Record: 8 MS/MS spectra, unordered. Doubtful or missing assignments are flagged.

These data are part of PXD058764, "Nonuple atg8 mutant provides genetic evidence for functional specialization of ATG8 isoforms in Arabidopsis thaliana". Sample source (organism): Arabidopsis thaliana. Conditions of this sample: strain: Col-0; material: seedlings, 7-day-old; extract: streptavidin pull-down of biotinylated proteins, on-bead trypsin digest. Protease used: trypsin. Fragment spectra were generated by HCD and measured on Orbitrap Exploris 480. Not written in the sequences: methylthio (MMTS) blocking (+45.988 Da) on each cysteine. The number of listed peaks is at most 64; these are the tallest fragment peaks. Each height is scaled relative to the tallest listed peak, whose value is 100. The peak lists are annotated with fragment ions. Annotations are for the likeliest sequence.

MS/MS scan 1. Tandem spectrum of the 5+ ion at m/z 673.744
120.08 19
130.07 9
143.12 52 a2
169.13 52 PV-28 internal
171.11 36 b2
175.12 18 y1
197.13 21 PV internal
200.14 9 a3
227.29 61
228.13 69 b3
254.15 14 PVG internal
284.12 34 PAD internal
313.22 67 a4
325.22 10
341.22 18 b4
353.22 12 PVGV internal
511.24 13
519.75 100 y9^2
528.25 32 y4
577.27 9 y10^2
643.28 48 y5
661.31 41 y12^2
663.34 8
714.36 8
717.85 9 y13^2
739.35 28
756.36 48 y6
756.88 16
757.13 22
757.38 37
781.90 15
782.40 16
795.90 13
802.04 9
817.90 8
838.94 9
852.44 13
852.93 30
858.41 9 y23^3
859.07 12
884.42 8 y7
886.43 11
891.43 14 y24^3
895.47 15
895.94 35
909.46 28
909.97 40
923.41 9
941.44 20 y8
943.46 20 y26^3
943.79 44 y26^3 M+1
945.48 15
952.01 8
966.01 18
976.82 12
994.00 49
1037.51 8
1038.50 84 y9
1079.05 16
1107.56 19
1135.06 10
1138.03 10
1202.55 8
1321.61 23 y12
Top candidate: LGGIPVGVVAVETQTVMQIIPADPGQLDSHER with a calcium ion in place of two protons (+37.947 Da); the site is not settled
Chance of being right: 90%

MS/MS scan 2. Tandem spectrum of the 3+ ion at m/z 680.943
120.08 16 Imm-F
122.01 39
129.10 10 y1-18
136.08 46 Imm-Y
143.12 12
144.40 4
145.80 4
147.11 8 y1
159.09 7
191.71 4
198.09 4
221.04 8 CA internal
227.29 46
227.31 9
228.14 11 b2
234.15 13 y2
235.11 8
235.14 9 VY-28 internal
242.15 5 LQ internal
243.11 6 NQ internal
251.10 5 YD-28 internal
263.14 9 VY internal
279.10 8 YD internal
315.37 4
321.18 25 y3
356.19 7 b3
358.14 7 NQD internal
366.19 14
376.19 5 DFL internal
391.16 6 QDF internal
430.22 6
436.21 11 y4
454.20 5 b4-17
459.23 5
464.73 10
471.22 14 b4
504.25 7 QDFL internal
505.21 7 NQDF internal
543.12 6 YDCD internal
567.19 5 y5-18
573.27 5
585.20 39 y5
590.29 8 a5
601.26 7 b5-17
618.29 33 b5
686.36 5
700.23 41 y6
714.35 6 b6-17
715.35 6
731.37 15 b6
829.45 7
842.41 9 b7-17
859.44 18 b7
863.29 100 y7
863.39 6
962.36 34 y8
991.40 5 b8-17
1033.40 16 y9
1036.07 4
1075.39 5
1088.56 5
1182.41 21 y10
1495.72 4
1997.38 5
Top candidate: LNQDFLQCAVYDCDSSK
Chance of being right: 99%
Mods: only the fixed ones | Elemental formula: C84H129N21O30S4 | Explained intensity: 73% | Backbone bonds with an ion: 15 of 16

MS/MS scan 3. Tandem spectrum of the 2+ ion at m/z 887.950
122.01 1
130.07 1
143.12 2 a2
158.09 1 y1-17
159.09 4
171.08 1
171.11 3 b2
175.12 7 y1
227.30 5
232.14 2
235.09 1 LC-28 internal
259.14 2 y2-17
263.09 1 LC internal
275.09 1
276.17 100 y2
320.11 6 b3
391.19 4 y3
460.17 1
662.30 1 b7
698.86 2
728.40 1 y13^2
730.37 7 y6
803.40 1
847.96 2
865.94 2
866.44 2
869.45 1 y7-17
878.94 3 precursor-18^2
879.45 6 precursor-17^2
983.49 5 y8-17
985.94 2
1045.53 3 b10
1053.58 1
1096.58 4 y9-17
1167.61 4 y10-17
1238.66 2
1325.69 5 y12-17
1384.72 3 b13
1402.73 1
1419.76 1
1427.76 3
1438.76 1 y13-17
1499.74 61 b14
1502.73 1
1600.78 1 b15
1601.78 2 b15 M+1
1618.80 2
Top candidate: GLCLSAALNRPLEDTR
Chance of being right: 90%
Mods: only the fixed ones | Elemental formula: C73H127N23O24S2 | Explained intensity: 86% | Backbone bonds with an ion: 7 of 15

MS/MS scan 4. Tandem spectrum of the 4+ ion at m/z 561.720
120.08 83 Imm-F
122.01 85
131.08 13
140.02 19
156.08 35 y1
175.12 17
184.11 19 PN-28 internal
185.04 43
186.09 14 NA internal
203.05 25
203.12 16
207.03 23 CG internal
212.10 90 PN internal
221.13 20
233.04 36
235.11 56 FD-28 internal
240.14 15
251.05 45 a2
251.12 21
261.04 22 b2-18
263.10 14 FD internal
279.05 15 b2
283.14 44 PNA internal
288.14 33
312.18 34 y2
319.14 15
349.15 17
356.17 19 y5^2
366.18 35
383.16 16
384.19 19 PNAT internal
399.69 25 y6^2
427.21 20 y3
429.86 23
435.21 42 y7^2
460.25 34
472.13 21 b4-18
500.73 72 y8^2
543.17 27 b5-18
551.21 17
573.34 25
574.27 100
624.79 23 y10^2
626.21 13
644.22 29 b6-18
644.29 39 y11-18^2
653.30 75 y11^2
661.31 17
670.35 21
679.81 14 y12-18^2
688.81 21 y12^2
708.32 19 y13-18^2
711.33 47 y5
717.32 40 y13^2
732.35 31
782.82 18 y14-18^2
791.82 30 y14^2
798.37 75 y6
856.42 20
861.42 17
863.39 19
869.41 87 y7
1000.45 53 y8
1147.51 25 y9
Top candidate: ECPNATCGAGTFMASHFDRH
Chance of being right: 99%
Mods: only the fixed ones | Elemental formula: C91H134N28O29S5 | Explained intensity: 64% | Backbone bonds with an ion: 14 of 19

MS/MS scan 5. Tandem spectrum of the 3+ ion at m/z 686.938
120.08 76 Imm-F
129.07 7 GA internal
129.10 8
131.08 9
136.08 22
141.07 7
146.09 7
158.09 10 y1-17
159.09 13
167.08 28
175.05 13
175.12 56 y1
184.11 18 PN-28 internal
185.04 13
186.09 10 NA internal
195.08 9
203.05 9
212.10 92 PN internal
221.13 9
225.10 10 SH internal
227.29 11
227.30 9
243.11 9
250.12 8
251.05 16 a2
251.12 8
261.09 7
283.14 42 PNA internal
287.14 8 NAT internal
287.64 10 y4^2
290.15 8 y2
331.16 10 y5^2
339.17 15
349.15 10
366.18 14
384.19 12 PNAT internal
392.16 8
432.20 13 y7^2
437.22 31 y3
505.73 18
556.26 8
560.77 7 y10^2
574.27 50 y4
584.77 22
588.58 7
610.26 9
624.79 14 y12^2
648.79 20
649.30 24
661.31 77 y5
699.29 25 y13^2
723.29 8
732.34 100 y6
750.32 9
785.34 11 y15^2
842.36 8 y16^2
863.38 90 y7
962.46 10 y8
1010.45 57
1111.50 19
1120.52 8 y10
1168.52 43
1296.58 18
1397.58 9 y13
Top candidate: ECPNATCGAGTVMASHFDR
Chance of being right: 75%

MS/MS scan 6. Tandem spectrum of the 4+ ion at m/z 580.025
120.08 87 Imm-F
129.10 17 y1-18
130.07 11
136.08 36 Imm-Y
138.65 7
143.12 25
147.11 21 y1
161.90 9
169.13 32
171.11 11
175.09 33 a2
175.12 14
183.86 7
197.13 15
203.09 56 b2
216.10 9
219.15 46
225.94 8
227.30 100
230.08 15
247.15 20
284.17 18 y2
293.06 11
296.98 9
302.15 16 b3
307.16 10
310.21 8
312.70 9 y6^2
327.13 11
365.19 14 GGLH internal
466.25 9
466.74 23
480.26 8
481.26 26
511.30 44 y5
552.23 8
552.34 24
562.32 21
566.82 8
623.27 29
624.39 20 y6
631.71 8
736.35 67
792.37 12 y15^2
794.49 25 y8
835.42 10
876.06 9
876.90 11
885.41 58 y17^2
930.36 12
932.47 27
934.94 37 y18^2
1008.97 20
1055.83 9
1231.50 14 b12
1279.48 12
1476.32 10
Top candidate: MAVFVGESGDTDYEGLLGGLHK, carrying a sodium ion in place of a proton (+21.982 Da) at an undetermined site
Chance of being right: 90%

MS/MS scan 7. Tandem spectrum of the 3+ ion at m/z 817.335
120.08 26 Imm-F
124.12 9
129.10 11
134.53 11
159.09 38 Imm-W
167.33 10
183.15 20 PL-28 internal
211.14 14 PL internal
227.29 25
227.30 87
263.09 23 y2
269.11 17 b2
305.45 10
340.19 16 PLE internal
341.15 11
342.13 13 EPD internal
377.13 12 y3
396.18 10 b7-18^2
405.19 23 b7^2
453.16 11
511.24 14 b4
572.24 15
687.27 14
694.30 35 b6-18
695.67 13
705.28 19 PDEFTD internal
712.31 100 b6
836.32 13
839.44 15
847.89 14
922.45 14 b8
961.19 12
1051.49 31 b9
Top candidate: MHELSNPLEPDEFTDMWNDE at M+1
Chance of being right: 85%
Mods: none | Elemental formula: C105H149N25O39S2 | Explained intensity: 60% | Backbone bonds with an ion: 8 of 19

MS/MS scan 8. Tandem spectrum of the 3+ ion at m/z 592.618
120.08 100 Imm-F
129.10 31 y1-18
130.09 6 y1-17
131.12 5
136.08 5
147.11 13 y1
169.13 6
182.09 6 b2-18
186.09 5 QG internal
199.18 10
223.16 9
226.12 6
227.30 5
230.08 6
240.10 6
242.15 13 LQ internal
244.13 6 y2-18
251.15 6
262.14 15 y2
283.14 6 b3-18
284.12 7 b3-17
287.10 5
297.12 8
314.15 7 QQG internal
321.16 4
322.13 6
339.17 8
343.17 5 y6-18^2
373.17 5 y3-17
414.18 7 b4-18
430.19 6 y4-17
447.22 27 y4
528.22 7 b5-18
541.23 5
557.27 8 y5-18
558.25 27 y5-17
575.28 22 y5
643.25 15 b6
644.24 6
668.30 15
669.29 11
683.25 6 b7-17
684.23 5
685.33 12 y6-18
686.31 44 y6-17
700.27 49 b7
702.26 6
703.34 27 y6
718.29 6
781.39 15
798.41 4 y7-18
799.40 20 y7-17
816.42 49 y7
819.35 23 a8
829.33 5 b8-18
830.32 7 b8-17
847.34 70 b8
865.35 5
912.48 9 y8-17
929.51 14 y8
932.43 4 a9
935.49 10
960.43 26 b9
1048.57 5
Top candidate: QATMND(-18.01)GFILQQGQDK
Chance of being right: 75%